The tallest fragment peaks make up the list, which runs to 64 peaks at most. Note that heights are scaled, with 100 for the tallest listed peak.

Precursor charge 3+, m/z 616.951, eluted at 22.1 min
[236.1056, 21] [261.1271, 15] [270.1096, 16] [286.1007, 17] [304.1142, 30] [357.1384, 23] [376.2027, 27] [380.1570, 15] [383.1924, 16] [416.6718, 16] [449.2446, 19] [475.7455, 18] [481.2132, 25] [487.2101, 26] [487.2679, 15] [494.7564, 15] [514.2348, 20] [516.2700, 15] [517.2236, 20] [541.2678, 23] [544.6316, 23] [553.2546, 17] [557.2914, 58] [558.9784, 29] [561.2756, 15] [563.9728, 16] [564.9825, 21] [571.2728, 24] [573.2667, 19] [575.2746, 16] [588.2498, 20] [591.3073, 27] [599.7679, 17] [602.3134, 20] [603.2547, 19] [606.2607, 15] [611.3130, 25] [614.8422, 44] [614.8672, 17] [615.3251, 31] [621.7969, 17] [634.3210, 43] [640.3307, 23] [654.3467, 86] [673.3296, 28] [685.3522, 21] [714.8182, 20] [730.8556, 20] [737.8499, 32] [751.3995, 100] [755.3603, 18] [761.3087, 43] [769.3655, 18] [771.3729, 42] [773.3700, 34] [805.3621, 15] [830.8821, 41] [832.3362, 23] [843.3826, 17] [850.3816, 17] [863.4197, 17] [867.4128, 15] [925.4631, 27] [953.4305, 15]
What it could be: {"TSDAETVM[+15.9949]NIHQTTER": "90%"}
Modified residues: oxidation on M8; Molecular formula: C73H121N23O31S; Calculated mass: 1847.8320 Da; Intensity explained: 19%; Backbone bonds with an ion: 7 of 15; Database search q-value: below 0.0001; Neutral mass: 1847.831 Da; Stretches of unproven order: T1-S2, T6-V7, M8-I10, Q12-R16
Fragment ions: b3-H2O = 286.1007 | b3 = 304.1142 | b4-H2O = 357.1384 | y9 2+ = 573.2667 | y5 = 634.3210 | y11 2+ = 673.3296 | y12 2+ = 737.8499 | y6 = 771.3729 | y13 2+ = 773.3700 | y14 2+ = 830.8821

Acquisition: Derived from Arabidopsis thaliana. Sample conditions: extract: IgG bead affinity purification, in-gel tryptic digest. Digestion: trypsin. MS used: maXis.